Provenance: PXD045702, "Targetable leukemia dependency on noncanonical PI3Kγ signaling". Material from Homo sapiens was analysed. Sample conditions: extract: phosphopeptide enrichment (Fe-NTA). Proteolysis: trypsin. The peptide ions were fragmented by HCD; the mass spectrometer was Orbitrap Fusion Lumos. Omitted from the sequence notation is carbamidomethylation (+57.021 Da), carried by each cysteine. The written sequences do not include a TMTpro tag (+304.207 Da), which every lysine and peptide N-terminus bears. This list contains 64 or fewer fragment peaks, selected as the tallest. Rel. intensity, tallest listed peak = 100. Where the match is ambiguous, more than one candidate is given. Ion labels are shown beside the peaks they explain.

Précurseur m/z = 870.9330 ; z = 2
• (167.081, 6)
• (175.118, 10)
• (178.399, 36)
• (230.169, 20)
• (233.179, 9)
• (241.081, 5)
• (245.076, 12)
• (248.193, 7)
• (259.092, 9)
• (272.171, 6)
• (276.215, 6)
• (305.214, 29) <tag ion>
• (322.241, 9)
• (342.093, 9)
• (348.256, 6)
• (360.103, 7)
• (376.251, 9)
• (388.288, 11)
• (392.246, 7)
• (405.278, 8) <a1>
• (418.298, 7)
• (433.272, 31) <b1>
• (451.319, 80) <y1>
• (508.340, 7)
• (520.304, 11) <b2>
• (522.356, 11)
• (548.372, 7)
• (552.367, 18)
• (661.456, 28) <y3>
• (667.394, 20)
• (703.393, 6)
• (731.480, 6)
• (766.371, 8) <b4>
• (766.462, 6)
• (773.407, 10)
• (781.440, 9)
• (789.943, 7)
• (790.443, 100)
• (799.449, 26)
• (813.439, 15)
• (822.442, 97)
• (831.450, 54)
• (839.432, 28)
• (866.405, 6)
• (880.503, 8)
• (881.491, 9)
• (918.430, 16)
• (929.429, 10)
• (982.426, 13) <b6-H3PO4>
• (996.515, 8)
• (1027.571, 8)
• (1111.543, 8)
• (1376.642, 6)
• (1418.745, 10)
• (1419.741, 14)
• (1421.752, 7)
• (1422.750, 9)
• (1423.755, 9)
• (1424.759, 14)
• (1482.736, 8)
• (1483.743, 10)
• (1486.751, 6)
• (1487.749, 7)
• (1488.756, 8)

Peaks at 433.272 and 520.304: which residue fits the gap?
Observed difference: 87.032. Matching residue: serine (S). Residue mass: 87.032.

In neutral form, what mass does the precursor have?
1739.851 Da, which is the difference m/z − 1.00728 multiplied by 2.

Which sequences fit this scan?
QSMDM[+15.9949]S[+79.9663]PIK - highly likely / QSM[+15.9949]DMS[+79.9663]PIK - less likely
These differ only in where the modification sits.

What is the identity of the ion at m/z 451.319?
mz=451.319; ion=y1; description=the last residue (K), charge 1+

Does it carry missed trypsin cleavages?
None.

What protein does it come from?
ATP-dependent RNA helicase DHX8 (DHX8, Q14562), residues 455 to 463.